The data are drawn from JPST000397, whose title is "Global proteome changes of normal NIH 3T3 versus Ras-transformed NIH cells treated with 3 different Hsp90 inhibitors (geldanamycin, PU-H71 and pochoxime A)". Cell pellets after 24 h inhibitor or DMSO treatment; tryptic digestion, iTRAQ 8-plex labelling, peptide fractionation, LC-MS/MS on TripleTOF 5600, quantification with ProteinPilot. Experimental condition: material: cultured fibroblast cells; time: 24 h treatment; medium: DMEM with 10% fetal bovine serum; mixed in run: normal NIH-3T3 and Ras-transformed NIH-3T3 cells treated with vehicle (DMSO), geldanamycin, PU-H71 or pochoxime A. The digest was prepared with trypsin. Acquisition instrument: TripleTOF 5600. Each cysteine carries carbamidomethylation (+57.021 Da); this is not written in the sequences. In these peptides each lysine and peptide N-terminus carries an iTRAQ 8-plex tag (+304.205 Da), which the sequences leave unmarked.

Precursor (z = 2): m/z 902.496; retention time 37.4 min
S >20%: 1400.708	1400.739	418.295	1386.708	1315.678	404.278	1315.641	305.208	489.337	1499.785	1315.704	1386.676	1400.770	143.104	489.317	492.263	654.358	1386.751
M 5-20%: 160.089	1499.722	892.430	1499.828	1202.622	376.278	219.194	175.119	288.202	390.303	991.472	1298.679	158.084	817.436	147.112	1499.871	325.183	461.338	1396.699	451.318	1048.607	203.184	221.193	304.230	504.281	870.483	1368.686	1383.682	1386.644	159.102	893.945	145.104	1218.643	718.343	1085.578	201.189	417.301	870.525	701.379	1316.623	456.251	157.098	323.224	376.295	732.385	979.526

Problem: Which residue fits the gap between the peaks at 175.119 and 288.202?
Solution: The step is 113.083; leucine or isoleucine (L/I) has residue mass 113.084 and matches it.

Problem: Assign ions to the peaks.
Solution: 418.30: b1; 1386.71: y13; 1315.68: y12; 489.34: b2; 892.43: y7; 175.12: y1; 288.20: y2; 390.30: a1; 991.47: y8; 461.34: a2; 504.28: y4; 1368.69: y13-H2O; 732.39: y6

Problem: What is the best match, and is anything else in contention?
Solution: IAPGAVVCVESEIR (0.99)

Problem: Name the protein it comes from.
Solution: Dynactin subunit 6 (Dctn6, Q9WUB4), residues 11 to 24.